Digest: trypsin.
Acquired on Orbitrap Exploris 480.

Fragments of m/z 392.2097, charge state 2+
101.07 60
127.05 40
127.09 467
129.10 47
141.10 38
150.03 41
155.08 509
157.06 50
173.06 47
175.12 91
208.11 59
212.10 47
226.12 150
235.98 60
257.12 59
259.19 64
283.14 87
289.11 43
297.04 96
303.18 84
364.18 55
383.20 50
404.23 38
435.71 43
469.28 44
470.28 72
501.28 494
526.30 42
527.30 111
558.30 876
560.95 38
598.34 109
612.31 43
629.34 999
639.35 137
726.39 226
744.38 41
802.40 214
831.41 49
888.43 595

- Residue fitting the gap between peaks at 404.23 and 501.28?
  Spacing 97.05 -> proline (P), residue mass 97.05.

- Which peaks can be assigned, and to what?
  175.12: y1 +R, 303.18: y3 +GA, 404.23: y4 +T, 501.28: y5 +P, 558.30: y6 +G, 629.34: y7 +A, 726.39: y8 +P, 155.08: b2 +GP, 226.12: b3 +A, 283.14: b4 +G, 612.31: y7-NH3, 208.11: b3-H2O, 127.09: a2, 383.20: p-H2O^2

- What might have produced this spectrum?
  GPAGPTGAR - 99%